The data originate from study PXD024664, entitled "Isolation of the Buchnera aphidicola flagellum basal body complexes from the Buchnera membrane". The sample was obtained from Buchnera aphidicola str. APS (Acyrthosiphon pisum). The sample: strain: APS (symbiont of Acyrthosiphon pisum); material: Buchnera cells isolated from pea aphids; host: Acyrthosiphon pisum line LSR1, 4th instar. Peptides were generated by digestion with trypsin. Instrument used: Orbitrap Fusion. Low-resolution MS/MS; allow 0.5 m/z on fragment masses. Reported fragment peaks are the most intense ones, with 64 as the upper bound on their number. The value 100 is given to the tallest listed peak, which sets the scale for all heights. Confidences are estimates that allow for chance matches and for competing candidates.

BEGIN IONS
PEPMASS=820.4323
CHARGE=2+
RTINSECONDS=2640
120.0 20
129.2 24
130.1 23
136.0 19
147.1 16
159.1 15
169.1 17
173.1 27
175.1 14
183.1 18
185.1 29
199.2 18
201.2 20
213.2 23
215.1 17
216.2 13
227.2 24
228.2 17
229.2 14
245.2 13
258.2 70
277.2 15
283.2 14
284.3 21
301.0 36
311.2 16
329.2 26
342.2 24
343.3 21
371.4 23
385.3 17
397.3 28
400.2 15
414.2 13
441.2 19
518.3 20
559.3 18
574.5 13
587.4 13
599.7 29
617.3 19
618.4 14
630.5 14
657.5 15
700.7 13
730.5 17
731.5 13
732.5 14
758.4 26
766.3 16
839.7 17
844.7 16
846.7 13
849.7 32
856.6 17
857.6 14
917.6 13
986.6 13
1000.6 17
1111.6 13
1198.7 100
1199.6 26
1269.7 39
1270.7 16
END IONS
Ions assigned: 147.1 (y1 +K); 657.5 (y5); 758.4 (y6 +T); 986.6 (y8 +EV); 1198.7 (y10 +PD); 1269.7 (y11 +A); 258.2 (b3 +SGL); 371.4 (b4 +I); 129.2 (y1-H2O); 120.0 (imm F); 1199.6 (y10 iso1); 1270.7 (y11 iso1)
Potential peptides:
1) SGLIAPDEVTFSYLK	0.99
Formula: C76H118N16O24
Calculated monoisotopic mass: 1638.8505 Da
Precursor error: -0.3 ppm
Explained intensity: 29%
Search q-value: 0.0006
Protein match: 3-isopropylmalate dehydratase large subunit (leuC, P56934)
Position in protein: 230-244